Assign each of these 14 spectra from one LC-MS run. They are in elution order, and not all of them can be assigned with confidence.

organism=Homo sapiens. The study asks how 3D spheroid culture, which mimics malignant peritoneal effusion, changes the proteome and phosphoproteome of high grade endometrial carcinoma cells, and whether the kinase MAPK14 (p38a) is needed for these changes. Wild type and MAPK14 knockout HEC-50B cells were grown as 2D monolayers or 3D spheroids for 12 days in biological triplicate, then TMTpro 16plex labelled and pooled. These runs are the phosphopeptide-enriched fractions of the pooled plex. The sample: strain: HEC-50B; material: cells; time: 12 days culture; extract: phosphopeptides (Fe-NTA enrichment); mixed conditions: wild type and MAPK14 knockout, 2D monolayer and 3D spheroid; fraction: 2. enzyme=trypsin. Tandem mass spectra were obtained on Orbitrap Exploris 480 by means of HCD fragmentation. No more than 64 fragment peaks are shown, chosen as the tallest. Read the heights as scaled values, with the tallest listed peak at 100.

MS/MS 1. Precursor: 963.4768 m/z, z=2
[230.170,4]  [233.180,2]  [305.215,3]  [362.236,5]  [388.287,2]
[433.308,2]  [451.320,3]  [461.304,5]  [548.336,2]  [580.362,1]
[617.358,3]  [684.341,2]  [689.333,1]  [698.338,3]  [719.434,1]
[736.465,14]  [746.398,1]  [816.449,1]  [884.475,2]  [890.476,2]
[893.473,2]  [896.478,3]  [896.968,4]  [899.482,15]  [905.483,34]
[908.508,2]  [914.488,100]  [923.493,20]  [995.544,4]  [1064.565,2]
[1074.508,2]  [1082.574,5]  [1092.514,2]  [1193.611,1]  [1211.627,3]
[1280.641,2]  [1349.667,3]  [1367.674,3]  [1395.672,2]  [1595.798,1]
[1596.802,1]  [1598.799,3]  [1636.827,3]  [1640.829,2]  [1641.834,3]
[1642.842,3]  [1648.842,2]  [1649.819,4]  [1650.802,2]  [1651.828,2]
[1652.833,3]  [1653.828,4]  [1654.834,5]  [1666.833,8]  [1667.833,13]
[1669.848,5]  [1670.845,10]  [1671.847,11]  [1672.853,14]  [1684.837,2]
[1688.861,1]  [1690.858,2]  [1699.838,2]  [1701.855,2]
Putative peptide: [TMTpro]-GVSS[Phospho]ESSGDREK[TMTpro]
Reliability: near certain, 98%
Interpreted peaks: intact tag (305.22); b(1) (362.24); a(2) (433.31); y(1) (451.32); b(2) (461.30); b(3) (548.34); y(2) (580.36); b(4)-H3PO4 (617.36); y(10)-H3PO4²⁺ (684.34); b(11)-H3PO4²⁺ (689.33); y(3)-NH3 (719.43); y(3) (736.47); b(5)-H3PO4 (746.40); y(5) (908.51); precursor-H3PO4²⁺ (914.49); y(6) (995.54); y(7)-H2O (1064.57); y(7) (1082.57); b(9)-H3PO4 (1092.51); y(8)-H2O (1193.61); y(8) (1211.63); y(9)-H3PO4 (1280.64); y(10)-H3PO4 (1367.67)

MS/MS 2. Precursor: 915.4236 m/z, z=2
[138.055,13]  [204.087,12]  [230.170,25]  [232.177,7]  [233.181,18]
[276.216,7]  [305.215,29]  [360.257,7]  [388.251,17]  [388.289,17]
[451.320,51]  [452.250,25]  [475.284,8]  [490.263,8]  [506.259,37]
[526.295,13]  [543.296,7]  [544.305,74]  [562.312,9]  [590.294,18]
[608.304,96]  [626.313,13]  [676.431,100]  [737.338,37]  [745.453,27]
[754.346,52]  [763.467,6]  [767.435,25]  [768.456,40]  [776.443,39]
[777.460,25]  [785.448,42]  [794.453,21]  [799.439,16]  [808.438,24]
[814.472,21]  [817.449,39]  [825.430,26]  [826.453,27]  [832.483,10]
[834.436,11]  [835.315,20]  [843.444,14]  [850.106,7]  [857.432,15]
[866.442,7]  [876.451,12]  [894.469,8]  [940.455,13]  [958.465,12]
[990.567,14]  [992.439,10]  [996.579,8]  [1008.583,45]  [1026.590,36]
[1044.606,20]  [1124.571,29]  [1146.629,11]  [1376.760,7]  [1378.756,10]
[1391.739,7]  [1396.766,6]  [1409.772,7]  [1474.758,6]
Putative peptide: [TMTpro]-M[Oxidation]SS[Phospho]PPSS[Phospho]PQK[TMTpro]
Reliability: likely, 65%
Also possible: [TMTpro]-M[Oxidation]SS[Phospho]PPS[Phospho]SPQK[TMTpro] (long shot, 25%); [TMTpro]-M[Oxidation]S[Phospho]SPPSS[Phospho]PQK[TMTpro] (long shot, 5%)
The doubt is over which residue is modified.
Interpreted peaks, taking the likeliest candidate: intact tag (305.22); y(1) (451.32); b(1) (452.25); b(2)-CH4SO (475.28); b(3)-H3PO4 (608.30); y(3) (676.43); y(4)-H3PO4 (745.45); y(5)-H3PO4 (832.48); precursor-H3PO4²⁺ (866.44); y(7)-H3PO4 (1026.59); y(7) (1124.57)

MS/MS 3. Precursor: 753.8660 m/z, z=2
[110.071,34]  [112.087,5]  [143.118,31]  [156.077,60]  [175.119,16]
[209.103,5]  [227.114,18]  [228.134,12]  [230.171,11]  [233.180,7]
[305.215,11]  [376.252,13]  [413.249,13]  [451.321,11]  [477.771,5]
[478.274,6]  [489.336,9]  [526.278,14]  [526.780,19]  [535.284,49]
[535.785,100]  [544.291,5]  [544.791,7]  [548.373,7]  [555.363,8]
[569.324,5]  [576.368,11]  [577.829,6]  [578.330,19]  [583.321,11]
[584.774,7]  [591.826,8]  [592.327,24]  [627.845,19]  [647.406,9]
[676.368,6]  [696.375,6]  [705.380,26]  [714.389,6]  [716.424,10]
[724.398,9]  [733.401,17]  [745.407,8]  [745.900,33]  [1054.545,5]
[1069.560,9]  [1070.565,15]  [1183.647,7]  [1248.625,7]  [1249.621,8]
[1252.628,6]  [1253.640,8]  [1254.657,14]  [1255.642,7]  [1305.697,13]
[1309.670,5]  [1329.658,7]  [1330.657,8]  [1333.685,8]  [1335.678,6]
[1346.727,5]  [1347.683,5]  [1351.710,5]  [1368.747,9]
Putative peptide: [TMTpro]-ALSAS[Phospho]HTDLAH
Reliability: toss-up, 55%
Also possible: [TMTpro]-ALSASHT[Phospho]DLAH (toss-up, 40%)
The doubt is over which residue is modified.
Interpreted peaks, taking the likeliest candidate: immonium H (110.07); y(1) (156.08); y(2)-H2O (209.10); y(2) (227.11); intact tag (305.22); b(1) (376.25); b(7)-H3PO4²⁺ (477.77); b(7)-H3PO4²⁺ M+1 (478.27); b(2) (489.34); b(8)-H3PO4²⁺ (535.28); a(3) (548.37); b(3) (576.37); b(9)-H3PO4²⁺ (591.83); b(4) (647.41); b(5)-H3PO4 (716.42); b(8)-H3PO4 (1069.56)

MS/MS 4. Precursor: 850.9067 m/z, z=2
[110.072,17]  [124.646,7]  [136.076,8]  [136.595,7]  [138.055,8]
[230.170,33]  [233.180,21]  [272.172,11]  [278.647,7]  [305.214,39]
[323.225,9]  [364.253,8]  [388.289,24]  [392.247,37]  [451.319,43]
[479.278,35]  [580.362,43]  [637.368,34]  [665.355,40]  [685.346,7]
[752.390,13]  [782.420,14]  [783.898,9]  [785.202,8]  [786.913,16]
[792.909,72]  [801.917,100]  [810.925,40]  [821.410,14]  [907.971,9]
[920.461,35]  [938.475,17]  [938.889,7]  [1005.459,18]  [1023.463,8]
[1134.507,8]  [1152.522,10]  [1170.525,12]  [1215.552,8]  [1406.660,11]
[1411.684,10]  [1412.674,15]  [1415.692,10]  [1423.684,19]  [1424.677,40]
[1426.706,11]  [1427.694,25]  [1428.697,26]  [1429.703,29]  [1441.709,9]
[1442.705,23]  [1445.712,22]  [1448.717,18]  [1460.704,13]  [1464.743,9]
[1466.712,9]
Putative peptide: [TMTpro]-SSWSS[Phospho]SDEK[TMTpro]
Reliability: very likely, 95%
Interpreted peaks: intact tag (305.21); a(1) (364.25); b(1) (392.25); y(1) (451.32); b(2) (479.28); y(2) (580.36); a(3) (637.37); b(3) (665.36); b(4) (752.39); y(4) (782.42); precursor-H3PO4²⁺ (801.92); b(5)-H3PO4 (821.41); y(6)-H3PO4 (938.48); b(7)-H3PO4 (1023.46)

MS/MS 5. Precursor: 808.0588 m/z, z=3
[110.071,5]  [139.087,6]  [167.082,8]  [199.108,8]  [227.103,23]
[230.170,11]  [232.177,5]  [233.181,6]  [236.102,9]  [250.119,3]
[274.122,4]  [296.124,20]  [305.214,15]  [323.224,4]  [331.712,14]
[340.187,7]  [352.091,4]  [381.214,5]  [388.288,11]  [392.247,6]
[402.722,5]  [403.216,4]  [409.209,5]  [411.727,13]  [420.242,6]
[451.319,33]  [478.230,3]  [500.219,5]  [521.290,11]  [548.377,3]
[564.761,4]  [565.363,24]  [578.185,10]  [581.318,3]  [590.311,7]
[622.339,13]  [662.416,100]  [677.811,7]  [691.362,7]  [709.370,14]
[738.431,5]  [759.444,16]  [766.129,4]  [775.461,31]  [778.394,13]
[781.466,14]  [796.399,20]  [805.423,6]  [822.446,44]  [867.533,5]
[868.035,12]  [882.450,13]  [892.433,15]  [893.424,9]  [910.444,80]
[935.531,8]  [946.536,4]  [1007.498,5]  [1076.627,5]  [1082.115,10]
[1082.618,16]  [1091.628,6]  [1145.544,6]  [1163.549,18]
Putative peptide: [TMTpro]-SETSSNPSS[Phospho]PEIC[Carbamidomethyl]PNK[TMTpro]
Reliability: likely, 75%
Also possible: [TMTpro]-SETSSNPS[Phospho]SPEIC[Carbamidomethyl]PNK[TMTpro] (long shot, 15%)
The doubt is over which residue is modified.
Interpreted peaks, taking the likeliest candidate: int PE-CO (199.11); int PE (227.10); int IC[Carbamidomethyl] (274.12); intact tag (305.21); y(3)²⁺ (331.71); int PEI (340.19); int PSS[Phospho] (352.09); b(1) (392.25); y(4)-NH3²⁺ (403.22); y(4)²⁺ (411.73); y(1) (451.32); int PEIC[Carbamidomethyl] (500.22); b(2) (521.29); y(2) (565.36); int PSS[Phospho]PE (578.19); y(7)²⁺ (581.32); b(3) (622.34); y(3) (662.42); b(4)-H2O (691.36); b(4) (709.37); b(5)-H2O (778.39); b(5) (796.40); y(4)-NH3 (805.42); y(4) (822.45); a(6) (882.45); b(6)-H2O (892.43); b(6)-NH3 (893.42); b(6) (910.44); y(5) (935.53); b(7) (1007.50); b(9)-H3PO4 (1163.55)

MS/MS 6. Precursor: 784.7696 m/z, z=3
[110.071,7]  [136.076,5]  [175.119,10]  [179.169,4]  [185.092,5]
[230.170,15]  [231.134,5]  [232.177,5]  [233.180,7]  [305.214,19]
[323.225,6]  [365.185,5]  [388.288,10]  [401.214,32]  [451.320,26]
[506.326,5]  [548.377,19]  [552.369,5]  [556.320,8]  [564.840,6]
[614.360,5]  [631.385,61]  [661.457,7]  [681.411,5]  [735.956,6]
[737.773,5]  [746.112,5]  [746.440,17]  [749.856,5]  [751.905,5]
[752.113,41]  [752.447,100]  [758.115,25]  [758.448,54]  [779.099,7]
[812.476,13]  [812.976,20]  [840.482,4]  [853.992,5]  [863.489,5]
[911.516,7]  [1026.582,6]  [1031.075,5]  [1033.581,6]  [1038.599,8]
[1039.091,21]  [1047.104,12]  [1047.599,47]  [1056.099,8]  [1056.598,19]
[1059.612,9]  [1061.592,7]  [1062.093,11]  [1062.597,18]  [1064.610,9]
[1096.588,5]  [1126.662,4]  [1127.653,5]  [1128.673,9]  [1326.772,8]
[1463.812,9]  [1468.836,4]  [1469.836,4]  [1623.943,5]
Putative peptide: [TMTpro]-SRT[Phospho]PSLPTPPTREPK[TMTpro]
Reliability: likely, 80%
Also possible: [TMTpro]-S[Phospho]RTPSLPTPPTREPK[TMTpro] (long shot, 5%)
The doubt is over which residue is modified.
Interpreted peaks, taking the likeliest candidate: intact tag (305.21); b(3)²⁺ (365.19); y(1) (451.32); y(2) (548.38); y(7)²⁺ (564.84); b(3)-H3PO4 (631.39); precursor-H3PO4³⁺ (752.11); precursor-H3PO4³⁺ M+1 (752.45); precursor-NH3³⁺ (779.10); y(12)²⁺ (812.48); y(12)²⁺ M+1 (812.98); b(8)-H3PO4 (1126.66); y(7) (1128.67); y(9) (1326.77); y(12) (1623.94)

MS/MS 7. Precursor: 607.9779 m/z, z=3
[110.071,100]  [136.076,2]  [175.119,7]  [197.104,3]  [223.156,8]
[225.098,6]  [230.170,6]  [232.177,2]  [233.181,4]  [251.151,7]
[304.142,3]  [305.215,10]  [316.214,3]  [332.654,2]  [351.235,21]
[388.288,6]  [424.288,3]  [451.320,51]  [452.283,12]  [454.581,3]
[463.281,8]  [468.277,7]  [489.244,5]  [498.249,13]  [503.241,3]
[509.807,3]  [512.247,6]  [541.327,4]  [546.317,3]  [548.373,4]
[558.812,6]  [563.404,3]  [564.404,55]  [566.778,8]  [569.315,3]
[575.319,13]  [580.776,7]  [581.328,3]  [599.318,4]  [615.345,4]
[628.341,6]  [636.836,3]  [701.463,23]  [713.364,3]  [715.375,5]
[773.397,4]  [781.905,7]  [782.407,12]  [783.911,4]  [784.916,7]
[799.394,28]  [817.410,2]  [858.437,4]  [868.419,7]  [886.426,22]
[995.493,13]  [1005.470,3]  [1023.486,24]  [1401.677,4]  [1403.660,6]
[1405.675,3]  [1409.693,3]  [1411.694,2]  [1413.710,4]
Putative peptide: [TMTpro]-FYS[Phospho]DSHHLK[TMTpro]
Reliability: very likely, 85%
Also possible: [TMTpro]-FYSDS[Phospho]HHLK[TMTpro] (long shot, 10%)
The doubt is over which residue is modified.
Interpreted peaks, taking the likeliest candidate: immonium H (110.07); immonium Y (136.08); int SH-CO (197.10); int HL-CO (223.16); int SH (225.10); int HL (251.15); intact tag (305.22); y(3)²⁺ (351.24); a(1) (424.29); y(1) (451.32); b(1) (452.28); y(5)²⁺ (463.28); b(6)-H3PO4²⁺ (512.25); y(2) (564.40); precursor-H3PO4³⁺ (575.32); b(7)-H3PO4²⁺ (580.78); b(2) (615.35); y(8)-H3PO4²⁺ (636.84); y(3) (701.46); b(4)-H3PO4 (799.39); b(5)-H3PO4 (886.43); b(6)-H3PO4 (1023.49)

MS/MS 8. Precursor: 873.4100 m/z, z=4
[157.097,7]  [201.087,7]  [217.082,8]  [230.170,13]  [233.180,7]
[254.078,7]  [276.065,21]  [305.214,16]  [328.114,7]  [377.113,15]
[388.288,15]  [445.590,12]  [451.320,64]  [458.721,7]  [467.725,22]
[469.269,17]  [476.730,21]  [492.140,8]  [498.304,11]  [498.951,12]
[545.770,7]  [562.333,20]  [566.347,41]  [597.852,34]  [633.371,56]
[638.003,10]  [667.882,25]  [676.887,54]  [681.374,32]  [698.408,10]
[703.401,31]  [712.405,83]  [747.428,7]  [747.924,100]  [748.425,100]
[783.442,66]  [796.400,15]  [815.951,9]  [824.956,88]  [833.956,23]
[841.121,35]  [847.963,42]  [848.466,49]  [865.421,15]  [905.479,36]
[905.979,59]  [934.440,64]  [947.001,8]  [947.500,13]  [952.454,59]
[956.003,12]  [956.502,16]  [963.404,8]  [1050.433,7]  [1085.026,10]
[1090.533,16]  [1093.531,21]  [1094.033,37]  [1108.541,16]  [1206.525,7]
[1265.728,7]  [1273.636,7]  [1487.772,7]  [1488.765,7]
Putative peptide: [TMTpro]-K[TMTpro]EEQAASAAAEDTC[Carbamidomethyl]DVGVSS[Phospho]DDDK[TMTpro]
Reliability: very likely, 90%
Interpreted peaks: int VG (157.10); int AE (201.09); int DT (217.08); int C[Carbamidomethyl]D (276.07); intact tag (305.21); int DTC[Carbamidomethyl] (377.11); y(1) (451.32); y(6)-H3PO4²⁺ (476.73); int DTC[Carbamidomethyl]D (492.14); b(3)²⁺ (498.30); b(4)²⁺ (562.33); y(2) (566.35); b(5)²⁺ (597.85); b(6)²⁺ (633.37); b(7)-H2O²⁺ (667.88); b(7)²⁺ (676.89); y(3) (681.37); b(8)-H2O²⁺ (703.40); b(8)²⁺ (712.41); b(9)²⁺ (747.92); b(9)²⁺ M+1 (748.43); b(10)²⁺ (783.44); y(4) (796.40); b(11)²⁺ (847.96); b(11)²⁺ M+1 (848.47); y(5)-H3PO4 (865.42); b(12)²⁺ (905.48); b(12)²⁺ M+1 (905.98); b(13)-H2O²⁺ (947.00); b(13)-H2O²⁺ M+1 (947.50); y(6)-H3PO4 (952.45); b(13)²⁺ (956.00); b(13)²⁺ M+1 (956.50); y(5) (963.40); y(6) (1050.43); b(15)-NH3²⁺ (1085.03); b(15)²⁺ (1093.53); b(15)²⁺ M+1 (1094.03); y(8)-H3PO4 (1108.54); y(8) (1206.53); b(6) (1265.73)

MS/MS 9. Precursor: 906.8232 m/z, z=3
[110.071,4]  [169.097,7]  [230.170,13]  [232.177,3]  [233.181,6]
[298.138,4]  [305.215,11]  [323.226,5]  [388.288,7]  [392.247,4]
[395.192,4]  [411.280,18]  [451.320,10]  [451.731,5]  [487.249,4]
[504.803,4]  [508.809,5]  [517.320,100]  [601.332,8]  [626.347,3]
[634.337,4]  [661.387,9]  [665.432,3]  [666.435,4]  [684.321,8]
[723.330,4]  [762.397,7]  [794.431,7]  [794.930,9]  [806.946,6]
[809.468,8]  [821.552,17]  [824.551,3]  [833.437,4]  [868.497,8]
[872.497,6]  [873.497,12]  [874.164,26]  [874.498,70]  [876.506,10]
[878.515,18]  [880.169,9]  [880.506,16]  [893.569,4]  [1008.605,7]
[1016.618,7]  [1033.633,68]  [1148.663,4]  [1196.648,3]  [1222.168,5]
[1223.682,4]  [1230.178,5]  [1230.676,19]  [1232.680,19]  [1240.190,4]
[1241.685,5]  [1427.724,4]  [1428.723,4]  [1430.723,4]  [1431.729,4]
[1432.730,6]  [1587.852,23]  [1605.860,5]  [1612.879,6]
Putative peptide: [TMTpro]-SK[TMTpro]S[Phospho]DSYTLDPDTLRK[TMTpro]
Reliability: near certain, 98%
Interpreted peaks: intact tag (305.22); b(1) (392.25); y(4)²⁺ (411.28); y(1) (451.32); b(4)-H3PO4²⁺ (504.80); y(6)-NH3²⁺ (508.81); y(6)²⁺ (517.32); b(9)-H3PO4²⁺ (794.43); b(9)-H3PO4²⁺ M+1 (794.93); y(11)²⁺ (806.95); y(4) (821.55); b(2) (824.55); precursor-H3PO4³⁺ (874.16); precursor-H3PO4³⁺ M+1 (874.50); b(3)-H3PO4 (893.57); b(4)-H3PO4 (1008.61); y(6) (1033.63); y(7) (1148.66); b(9)-H3PO4 (1587.85); y(11) (1612.88)

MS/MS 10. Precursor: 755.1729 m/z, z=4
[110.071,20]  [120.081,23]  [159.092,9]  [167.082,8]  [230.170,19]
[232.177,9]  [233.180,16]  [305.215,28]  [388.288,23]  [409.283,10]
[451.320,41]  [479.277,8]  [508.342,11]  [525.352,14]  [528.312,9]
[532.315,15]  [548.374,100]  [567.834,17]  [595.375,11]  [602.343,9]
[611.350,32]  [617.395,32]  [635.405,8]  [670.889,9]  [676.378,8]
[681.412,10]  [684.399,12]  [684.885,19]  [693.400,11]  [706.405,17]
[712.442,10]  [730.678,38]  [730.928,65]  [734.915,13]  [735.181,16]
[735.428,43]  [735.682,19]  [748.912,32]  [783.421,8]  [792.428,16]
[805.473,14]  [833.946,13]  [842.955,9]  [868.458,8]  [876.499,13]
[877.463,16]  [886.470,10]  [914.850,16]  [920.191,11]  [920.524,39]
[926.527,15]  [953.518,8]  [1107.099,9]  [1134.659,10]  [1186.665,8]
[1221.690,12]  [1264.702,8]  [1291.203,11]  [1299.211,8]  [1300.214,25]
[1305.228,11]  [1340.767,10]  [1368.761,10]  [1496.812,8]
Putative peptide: [TMTpro]-SRPFTVAASFQSTSVK[TMTpro]S[Phospho]PK[TMTpro]
Reliability: very likely, 90%
Interpreted peaks: immonium F (120.08); intact tag (305.22); y(1) (451.32); y(4)-H3PO4²⁺ (525.35); b(7)²⁺ (532.32); y(2) (548.37); b(8)²⁺ (567.83); b(9)-H2O²⁺ (602.34); b(9)²⁺ (611.35); b(10)²⁺ (684.89); y(8)-H3PO4²⁺ (712.44); precursor-H3PO4⁴⁺ (730.68); precursor-H3PO4⁴⁺ M+1 (730.93); b(11)²⁺ (748.91); b(12)-H2O²⁺ (783.42); b(12)²⁺ (792.43); b(13)-H2O²⁺ (833.95); b(13)²⁺ (842.96); b(14)-H2O²⁺ (877.46); b(14)²⁺ (886.47); b(8) (1134.66); b(17)-H3PO4²⁺ (1186.67); b(9) (1221.69); a(10) (1340.77); b(10) (1368.76); b(11) (1496.81)

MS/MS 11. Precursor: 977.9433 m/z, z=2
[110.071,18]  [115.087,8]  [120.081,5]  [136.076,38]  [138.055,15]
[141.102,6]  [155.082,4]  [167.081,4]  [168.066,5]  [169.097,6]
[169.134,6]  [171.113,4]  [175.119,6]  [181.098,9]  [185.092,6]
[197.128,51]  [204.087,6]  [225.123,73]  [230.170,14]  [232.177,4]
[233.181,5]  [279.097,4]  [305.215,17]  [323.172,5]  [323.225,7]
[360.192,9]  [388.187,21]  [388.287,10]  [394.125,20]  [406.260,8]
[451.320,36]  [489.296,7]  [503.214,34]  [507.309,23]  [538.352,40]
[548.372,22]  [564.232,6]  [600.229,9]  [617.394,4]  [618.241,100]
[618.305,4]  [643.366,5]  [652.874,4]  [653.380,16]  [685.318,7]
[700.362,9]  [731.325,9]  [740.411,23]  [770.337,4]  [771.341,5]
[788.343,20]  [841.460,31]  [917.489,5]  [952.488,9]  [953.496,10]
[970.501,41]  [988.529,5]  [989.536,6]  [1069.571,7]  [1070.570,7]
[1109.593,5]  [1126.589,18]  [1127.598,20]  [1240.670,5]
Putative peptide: [Acetyl]-S[Phospho]LYDDLGVETSDSK[TMTpro]
Reliability: near certain, 99%
Interpreted peaks: immonium Y (136.08); int LG (171.11); b(2)-H3PO4 (225.12); int YD (279.10); intact tag (305.22); b(3)-H3PO4 (388.19); int YDD (394.13); y(1) (451.32); b(4)-H3PO4 (503.21); y(2) (538.35); b(5)-H3PO4 (618.24); y(3) (653.38); b(6)-H3PO4 (731.33); y(4) (740.41); b(7)-H3PO4 (788.34); y(5) (841.46); y(6)-H2O (952.49); y(6)-H2O M+1 (953.50); y(6) (970.50); y(7) (1069.57); y(7) M+1 (1070.57); y(8) (1126.59); y(8) M+1 (1127.60)

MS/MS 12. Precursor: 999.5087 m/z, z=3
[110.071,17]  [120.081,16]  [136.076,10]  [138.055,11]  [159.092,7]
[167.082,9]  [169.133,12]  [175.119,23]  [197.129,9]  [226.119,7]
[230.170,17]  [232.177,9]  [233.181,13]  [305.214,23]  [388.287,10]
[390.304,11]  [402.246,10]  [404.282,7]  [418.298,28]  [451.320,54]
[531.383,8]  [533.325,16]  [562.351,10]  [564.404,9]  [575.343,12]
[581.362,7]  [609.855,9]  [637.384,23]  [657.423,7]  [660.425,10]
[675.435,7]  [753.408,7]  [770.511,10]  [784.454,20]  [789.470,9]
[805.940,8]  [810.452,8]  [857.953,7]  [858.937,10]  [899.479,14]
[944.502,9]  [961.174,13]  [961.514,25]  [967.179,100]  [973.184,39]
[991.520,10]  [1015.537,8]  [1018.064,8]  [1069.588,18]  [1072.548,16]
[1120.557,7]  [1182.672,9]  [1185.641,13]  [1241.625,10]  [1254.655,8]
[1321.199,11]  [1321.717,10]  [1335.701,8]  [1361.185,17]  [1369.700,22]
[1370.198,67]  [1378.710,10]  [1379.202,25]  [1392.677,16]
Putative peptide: [TMTpro]-IDS[Phospho]K[TMTpro]DS[Phospho]ASELLGLDFGEK[TMTpro]
Reliability: toss-up, 50%
Also possible: [TMTpro]-IDS[Phospho]K[TMTpro]DSAS[Phospho]ELLGLDFGEK[TMTpro] (toss-up, 45%)
The doubt is over which residue is modified.
Interpreted peaks, taking the likeliest candidate: immonium F (120.08); intact tag (305.21); a(1) (390.30); b(1) (418.30); y(1) (451.32); b(2) (533.33); y(2)-H2O (562.35); b(5)-H3PO4²⁺ (575.34); y(3) (637.38); y(4) (784.45); b(10)-H3PO4²⁺ (858.94); y(5) (899.48); y(7) (1069.59); y(8) (1182.67)

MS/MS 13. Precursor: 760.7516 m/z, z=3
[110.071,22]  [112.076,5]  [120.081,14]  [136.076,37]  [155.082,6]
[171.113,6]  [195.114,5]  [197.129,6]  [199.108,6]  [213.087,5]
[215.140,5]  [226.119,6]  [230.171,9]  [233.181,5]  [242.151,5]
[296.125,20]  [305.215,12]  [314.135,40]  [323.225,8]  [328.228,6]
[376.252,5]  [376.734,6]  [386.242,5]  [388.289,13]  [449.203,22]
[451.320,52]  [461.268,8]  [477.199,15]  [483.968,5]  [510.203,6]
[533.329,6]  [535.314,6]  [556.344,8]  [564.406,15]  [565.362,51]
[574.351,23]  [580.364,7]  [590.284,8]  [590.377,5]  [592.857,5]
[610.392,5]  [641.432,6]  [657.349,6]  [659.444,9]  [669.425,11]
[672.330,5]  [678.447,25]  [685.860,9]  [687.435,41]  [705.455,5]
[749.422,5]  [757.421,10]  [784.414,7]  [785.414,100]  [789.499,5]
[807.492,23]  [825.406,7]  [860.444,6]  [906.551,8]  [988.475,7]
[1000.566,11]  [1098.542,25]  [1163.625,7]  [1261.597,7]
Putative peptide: [TMTpro]-SS[Phospho]LLPTDYLVEINK[TMTpro]
Reliability: likely, 75%
Also possible: [TMTpro]-S[Phospho]SLLPTDYLVEINK[TMTpro] (long shot, 25%)
The doubt is over which residue is modified.
Interpreted peaks, taking the likeliest candidate: immonium Y (136.08); int PT-CO (171.11); int PT (199.11); int PTD-H2O (296.13); intact tag (305.22); int PTD (314.14); y(1) (451.32); b(2)-H3PO4 (461.27); int PTDY (477.20); y(2) (565.36); b(3)-H3PO4 (574.35); int PTDYL (590.28); b(3) (672.33); y(3) (678.45); b(4)-H3PO4 (687.44); a(4) (757.42); b(4) (785.41); y(4) (807.49); y(5) (906.55); b(7)-H3PO4 (1000.57); b(7) (1098.54); b(8)-H3PO4 (1163.63); b(8) (1261.60)

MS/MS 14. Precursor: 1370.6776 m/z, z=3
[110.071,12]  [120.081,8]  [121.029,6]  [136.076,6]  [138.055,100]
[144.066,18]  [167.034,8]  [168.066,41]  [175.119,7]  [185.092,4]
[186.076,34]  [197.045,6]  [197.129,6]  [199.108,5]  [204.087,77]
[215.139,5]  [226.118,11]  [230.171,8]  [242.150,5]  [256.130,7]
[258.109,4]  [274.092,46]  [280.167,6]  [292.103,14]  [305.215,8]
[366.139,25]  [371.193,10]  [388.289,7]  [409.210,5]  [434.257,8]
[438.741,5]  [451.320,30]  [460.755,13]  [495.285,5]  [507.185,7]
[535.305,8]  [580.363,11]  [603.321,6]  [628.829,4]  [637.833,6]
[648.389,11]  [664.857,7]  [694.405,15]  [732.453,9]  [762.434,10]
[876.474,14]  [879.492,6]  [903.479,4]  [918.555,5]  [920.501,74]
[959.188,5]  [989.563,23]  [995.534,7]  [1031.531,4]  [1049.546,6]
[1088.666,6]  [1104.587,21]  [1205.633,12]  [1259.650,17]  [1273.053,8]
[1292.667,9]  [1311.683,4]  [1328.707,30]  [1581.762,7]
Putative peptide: [TMTpro]-ETINNLDTSSSDFTILQEIEEPS[Phospho]LEPENEK[TMTpro]
Reliability: very likely, 90%
Interpreted peaks: immonium F (120.08); intact tag (305.22); int LQE (371.19); b(1) (434.26); y(1) (451.32); y(5)²⁺ (460.76); int EPS[Phospho]L (507.19); b(2) (535.31); y(2) (580.36); b(3) (648.39); y(9)-H3PO4²⁺ (664.86); y(3) (694.41); b(4) (762.43); b(5) (876.47); y(5)-NH3 (903.48); y(5) (920.50); b(6) (989.56); y(6)-H2O (1031.53); y(6) (1049.55); b(7) (1104.59); b(8) (1205.63); b(9) (1292.67); y(9)-H3PO4 (1328.71); b(12) (1581.76)